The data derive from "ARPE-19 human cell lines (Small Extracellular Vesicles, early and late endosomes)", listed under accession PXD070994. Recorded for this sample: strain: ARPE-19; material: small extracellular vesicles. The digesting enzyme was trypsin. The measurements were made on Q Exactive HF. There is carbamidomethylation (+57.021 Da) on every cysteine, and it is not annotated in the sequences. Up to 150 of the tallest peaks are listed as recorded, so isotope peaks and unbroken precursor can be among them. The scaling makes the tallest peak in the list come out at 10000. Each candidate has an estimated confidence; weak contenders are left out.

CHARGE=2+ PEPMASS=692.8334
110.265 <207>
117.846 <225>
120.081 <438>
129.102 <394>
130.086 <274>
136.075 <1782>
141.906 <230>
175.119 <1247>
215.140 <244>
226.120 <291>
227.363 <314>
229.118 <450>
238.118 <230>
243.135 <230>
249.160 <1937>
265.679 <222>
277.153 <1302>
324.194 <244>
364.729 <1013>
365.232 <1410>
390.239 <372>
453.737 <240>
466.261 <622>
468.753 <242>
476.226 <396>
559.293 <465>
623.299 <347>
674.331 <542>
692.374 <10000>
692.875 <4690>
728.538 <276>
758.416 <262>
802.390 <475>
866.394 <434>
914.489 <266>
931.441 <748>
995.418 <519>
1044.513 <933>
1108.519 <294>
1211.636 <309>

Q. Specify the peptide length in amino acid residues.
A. Length: 11 residues.

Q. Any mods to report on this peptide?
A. Modified: yes (oxidation on M10).

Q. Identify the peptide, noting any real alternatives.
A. YLLEQDFPGM(+15.99)R
Estimated confidence: 0.98

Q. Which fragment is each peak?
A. imm F = 120.081, imm Y = 136.075, y1 = 175.119, int. LE-28 = 215.140, int. LE = 243.135, a2 = 249.160, b2 = 277.153, b3 = 390.239, y4 = 476.226, y5 = 623.299, y6-64 = 674.331, y7-64 = 802.390, y7 = 866.394, y8 = 995.418, y9-64 = 1044.513, y9 = 1108.519

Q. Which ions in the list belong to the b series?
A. b2 and b3.

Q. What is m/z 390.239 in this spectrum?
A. m/z 390.239 is due to b3, that is, the first 3 residues (YLL), charge 1+.

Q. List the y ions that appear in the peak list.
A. y1, y4, y5, y7, y8 and y9.

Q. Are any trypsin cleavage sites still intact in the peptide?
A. None were missed.